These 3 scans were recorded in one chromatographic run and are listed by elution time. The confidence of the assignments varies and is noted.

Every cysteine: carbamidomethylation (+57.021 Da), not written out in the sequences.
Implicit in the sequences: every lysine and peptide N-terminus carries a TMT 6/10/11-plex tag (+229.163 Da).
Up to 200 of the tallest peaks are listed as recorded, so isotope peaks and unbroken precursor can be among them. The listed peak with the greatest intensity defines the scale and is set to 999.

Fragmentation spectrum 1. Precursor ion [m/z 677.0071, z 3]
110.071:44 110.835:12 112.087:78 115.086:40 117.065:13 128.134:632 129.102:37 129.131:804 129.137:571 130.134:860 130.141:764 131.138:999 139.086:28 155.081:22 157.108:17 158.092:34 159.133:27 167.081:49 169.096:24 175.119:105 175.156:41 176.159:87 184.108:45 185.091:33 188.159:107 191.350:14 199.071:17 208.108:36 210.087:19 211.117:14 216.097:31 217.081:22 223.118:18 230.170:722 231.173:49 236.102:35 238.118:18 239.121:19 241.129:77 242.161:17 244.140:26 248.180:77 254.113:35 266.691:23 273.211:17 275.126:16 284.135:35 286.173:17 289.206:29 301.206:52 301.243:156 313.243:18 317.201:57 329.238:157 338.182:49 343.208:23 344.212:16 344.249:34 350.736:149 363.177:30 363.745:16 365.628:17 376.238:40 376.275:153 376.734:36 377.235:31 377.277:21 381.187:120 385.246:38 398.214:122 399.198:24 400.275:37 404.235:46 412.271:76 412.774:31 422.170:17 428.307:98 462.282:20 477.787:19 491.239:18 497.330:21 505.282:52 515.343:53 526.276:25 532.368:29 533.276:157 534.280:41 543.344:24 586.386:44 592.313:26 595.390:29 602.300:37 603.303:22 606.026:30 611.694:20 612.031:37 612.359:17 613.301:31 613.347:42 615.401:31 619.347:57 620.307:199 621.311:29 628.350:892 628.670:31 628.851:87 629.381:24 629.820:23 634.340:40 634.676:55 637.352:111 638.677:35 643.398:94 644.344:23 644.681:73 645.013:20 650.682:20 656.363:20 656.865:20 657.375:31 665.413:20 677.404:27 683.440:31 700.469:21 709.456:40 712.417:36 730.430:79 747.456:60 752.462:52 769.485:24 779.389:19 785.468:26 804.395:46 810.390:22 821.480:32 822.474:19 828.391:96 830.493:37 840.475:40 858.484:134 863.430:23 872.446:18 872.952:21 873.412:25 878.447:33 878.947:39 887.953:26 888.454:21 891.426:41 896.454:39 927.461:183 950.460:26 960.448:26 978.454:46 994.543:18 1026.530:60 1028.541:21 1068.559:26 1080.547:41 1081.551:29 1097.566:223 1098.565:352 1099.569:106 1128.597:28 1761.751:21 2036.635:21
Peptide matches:
1. SSESPSSSPSS[+79.9663]PARK | high, 95%
Monoisotopic mass: 2027.9931 Da; Organism: Homo sapiens; Observed mass: 2027.999 Da
Peak annotations: 112.09 (imm(R-17)), 128.13 (reporter), 129.13 (reporter), 129.14 (reporter), 130.13 (reporter), 130.14 (reporter), 131.14 (reporter), 230.17 (whole tag), 231.17 (whole tag 13C), 266.69 (y2^2), 289.21 (a1), 317.20 (b1), 350.74 (y4^2), 376.24 (a2), 376.28 (y1), 377.28 (y1 13C), 385.25 (y5-98^2), 404.24 (b2), 505.28 (a3), 515.34 (y2-17), 526.28 (y7^2), 533.28 (b3), 534.28 (b3 13C), 586.39 (y3-17), 592.31 (a4), 602.30 (b4-18), 603.30 (b4-18 13C), 620.31 (b4), 621.31 (b4 13C), 644.34 (parent-98^3), 656.36 (y11-98^2), 656.87 (y11-98^2 13C), 683.44 (y4-17), 700.47 (y4), 769.49 (y5-98), 804.40 (b6), 863.43 (a7), 873.41 (b7-18), 891.43 (b7), 950.46 (a8), 960.45 (b8-18), 978.45 (b8)

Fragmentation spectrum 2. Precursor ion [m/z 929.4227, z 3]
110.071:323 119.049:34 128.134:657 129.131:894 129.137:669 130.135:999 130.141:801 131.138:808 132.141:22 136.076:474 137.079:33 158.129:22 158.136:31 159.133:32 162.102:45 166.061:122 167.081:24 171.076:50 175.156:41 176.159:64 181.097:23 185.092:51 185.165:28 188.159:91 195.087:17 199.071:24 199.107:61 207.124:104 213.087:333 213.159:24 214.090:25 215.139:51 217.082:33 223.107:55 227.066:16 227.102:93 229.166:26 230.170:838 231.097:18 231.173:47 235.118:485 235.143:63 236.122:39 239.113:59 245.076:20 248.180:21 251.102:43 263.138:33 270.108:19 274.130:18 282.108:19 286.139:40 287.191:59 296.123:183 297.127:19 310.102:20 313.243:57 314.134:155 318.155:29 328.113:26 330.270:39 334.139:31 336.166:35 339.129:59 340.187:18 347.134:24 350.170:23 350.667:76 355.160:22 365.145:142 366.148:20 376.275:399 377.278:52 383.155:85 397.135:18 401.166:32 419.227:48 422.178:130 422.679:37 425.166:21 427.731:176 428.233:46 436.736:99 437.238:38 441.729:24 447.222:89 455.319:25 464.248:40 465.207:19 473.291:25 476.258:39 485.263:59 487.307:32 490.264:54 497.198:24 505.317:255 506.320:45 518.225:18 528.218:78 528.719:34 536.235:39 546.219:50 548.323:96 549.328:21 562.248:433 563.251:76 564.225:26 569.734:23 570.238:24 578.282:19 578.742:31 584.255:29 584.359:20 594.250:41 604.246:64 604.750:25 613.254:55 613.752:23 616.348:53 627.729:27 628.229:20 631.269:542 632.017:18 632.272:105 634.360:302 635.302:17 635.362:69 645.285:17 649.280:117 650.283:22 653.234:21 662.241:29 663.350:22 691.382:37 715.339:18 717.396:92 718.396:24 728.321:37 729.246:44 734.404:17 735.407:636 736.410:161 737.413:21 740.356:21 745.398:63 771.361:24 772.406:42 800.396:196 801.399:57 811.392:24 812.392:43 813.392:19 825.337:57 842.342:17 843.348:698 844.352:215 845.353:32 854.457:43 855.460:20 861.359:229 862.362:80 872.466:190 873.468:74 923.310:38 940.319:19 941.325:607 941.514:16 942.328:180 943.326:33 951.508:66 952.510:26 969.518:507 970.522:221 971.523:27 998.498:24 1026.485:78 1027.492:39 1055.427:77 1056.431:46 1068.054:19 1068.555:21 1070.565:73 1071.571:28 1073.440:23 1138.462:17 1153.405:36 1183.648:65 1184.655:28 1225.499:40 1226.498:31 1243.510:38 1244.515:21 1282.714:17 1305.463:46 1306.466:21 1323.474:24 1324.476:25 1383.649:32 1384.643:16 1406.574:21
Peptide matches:
1. GCDS[+79.9663]PDPDTSYVLTPHTEEK | very high, 99%
Monoisotopic mass: 2785.2560 Da; Organism: Homo sapiens; Observed mass: 2785.246 Da
Peak annotations: 110.07 (imm(H)), 128.13 (reporter), 129.13 (reporter), 129.14 (reporter), 130.14 (reporter), 130.14 (reporter), 131.14 (reporter), 132.14 (reporter 13C), 136.08 (imm(Y)), 137.08 (imm(Y) 13C), 181.10 (int(TP-18)), 185.09 (int(PD-28)), 185.17 (int(VL-28)), 199.07 (int(DT-18)), 199.11 (int(TP)), 207.12 (int(PH-28)), 213.09 (int(PD)), 213.16 (int(VL)), 214.09 (int(PD) 13C), 215.14 (int(LT)), 217.08 (int(DT)), 223.11 (int(SY-28)), 230.17 (whole tag), 231.10 (int(TE)), 231.17 (whole tag 13C), 235.12 (int(PH)), 235.14 (int(YV-28)), 236.12 (int(PH) 13C), 239.11 (int(HT)), 251.10 (int(SY)), 263.14 (int(YV)), 287.19 (b1), 296.12 (int(PDT-18)), 297.13 (int(PDT-18) 13C), 314.13 (int(PDT)), 318.16 (int(TPH-18)), 328.11 (int(DPD)), 336.17 (int(TPH)), 350.17 (int(SYV)), 376.28 (y1), 377.28 (y1 13C), 401.17 (int(PDTS)), 419.23 (a2), 425.17 (int(PDPD)), 427.73 (y5-18^2), 428.23 (y5-18^2 13C), 436.74 (y5^2), 437.24 (y5^2 13C), 447.22 (b2), 465.21 (int(PHTE)), 476.26 (y6-18^2), 485.26 (y6^2), 487.31 (y2-18), 497.20 (int(HTEE)), 505.32 (y2), 506.32 (y2 13C), 562.25 (b3), 563.25 (b3 13C), 564.23 (int(PDTSY)), 594.25 (int(PHTEE)), 616.35 (y3-18), 631.27 (b4-98), 632.27 (b4-98 13C), 634.36 (y3), 635.36 (y3 13C), 717.40 (y4-18), 718.40 (y4-18 13C), 728.32 (b5-98), 729.25 (b4), 735.41 (y4), 736.41 (y4 13C), 737.41 (y4 13C2), 843.35 (b6-98), 844.35 (b6-98 13C), 845.35 (b6-98 13C2), 854.46 (y5-18), 855.46 (y5-18 13C), 872.47 (y5), 873.47 (y5 13C), 923.31 (b6-18), 941.33 (b6), 942.33 (b6 13C), 943.33 (b6 13C2), 951.51 (y6-18), 952.51 (y6-18 13C), 969.52 (y6), 970.52 (y6 13C), 971.52 (y6 13C2), 1055.43 (b8-98), 1056.43 (b8-98 13C), 1070.57 (y7), 1071.57 (y7 13C), 1153.41 (b8), 1183.65 (y8), 1184.66 (y8 13C), 1243.51 (b10-98), 1244.52 (b10-98 13C), 1282.71 (y9), 1323.47 (b10-18), 1324.48 (b10-18 13C), 1406.57 (b11-98)

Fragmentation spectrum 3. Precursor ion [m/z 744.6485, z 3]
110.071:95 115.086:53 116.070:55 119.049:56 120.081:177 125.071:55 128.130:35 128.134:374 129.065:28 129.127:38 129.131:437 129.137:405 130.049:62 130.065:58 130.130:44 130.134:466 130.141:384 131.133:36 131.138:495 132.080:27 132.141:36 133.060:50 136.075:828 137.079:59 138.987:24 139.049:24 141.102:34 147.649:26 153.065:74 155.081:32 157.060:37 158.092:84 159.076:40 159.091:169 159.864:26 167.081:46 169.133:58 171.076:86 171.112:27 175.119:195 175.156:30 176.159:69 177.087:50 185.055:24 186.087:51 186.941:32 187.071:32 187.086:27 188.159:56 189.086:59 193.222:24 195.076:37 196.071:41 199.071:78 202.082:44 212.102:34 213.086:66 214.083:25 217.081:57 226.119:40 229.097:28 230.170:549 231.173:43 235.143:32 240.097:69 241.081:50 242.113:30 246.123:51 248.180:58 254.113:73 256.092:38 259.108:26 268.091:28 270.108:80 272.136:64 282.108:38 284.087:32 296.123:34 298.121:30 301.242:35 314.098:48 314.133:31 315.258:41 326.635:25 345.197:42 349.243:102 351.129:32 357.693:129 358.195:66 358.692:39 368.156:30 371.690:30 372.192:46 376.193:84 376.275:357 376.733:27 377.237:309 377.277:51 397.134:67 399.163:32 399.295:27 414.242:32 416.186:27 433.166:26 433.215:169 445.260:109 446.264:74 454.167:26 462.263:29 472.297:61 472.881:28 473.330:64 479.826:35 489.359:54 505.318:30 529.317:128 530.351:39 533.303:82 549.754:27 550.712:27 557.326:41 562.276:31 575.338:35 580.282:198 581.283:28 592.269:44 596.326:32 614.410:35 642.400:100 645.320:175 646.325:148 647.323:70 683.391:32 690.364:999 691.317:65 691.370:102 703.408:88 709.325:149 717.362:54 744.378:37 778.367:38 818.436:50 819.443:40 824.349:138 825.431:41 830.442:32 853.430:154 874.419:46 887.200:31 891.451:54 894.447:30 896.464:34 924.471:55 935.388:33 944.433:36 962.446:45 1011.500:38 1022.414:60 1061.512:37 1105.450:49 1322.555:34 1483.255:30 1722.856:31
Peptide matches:
1. FPTDYASTS[+79.9663]EDEFGSNR | moderate, 75%
2. FPTDYAST[+79.9663]SEDEFGSNR | very low, 20%
These differ only in where the modification sits.
Organism: Homo sapiens; Observed mass: 2230.924 Da
Peak annotations under the best match: 120.08 (imm(F)), 128.13 (reporter), 128.13 (reporter), 129.13 (reporter), 129.13 (reporter), 129.14 (reporter), 130.13 (reporter), 130.13 (reporter), 130.14 (reporter), 131.13 (reporter), 131.14 (reporter), 132.14 (reporter 13C), 136.08 (imm(Y)), 137.08 (imm(Y) 13C), 158.09 (y1-17), 159.08 (int(AS)), 171.08 (int(ST-18)), 175.12 (y1), 189.09 (int(ST)), 199.07 (int(TD-18)), 202.08 (int(SN)), 217.08 (int(TD)), 230.17 (whole tag), 231.17 (whole tag 13C), 272.14 (y2-17), 296.12 (int(PTD-18)), 314.13 (int(PTD)), 349.24 (a1), 376.19 (y3), 377.24 (b1), 416.19 (y4-17), 433.22 (y4), 557.33 (b3-18), 562.28 (y5-18), 575.34 (b3), 580.28 (y5), 581.28 (y5 13C), 690.36 (b4), 691.32 (y6-18), 691.37 (b4 13C), 709.33 (y6), 824.35 (y7), 825.43 (a5), 853.43 (b5), 896.46 (a6), 924.47 (b6), 935.39 (y8-18), 1011.50 (b7), 1022.41 (y9-98)

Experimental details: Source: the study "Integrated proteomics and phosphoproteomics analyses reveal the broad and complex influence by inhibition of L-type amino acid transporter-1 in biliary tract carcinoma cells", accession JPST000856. Sample: Homo sapiens. Sample conditions: strain: KKU-100; material: biliary tract cancer cells; extract: IMAC phosphopeptide enrichment. Proteolysis: trypsin. The instrument used was Q Exactive.